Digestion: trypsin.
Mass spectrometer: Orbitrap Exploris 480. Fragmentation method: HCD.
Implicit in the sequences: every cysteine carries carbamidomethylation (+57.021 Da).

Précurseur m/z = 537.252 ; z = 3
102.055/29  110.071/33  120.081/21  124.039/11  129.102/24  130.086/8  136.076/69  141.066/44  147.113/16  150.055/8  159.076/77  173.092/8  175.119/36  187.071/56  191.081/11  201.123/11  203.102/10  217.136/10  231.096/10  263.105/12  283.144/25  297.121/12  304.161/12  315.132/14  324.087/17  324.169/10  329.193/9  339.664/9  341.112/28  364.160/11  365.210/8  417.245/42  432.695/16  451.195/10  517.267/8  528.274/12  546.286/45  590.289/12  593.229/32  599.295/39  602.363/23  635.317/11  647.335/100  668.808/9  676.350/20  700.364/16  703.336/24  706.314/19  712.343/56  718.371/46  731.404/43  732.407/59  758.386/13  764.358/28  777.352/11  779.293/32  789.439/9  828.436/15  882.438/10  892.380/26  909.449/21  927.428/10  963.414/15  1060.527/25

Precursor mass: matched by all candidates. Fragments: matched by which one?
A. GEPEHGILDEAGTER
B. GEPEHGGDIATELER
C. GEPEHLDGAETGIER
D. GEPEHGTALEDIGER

It is B, GEPEHGGDIATELER.

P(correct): 99%
Fragment ions: 647.335 (y5); 159.076 (a2); 712.343 (y13^2); 187.071 (b2); 718.371 (y6); 546.286 (y4); 417.245 (y3); 599.295 (y11^2); 175.119 (y1); 110.071 (immonium H); 779.293 (b8); 593.229 (internal PEHGGD); 102.055 (immonium E); 892.380 (b9); 1060.527 (y10); 703.336 (y13-H2O^2); 700.364 (y6-H2O); 963.414 (b10); 304.161 (y2); 590.289 (y11-H2O^2); 528.274 (y4-H2O); 364.160 (internal PEH); 231.096 (internal TE); 203.102 (internal TE-CO); 324.169 (y5^2); 173.092 (internal AT)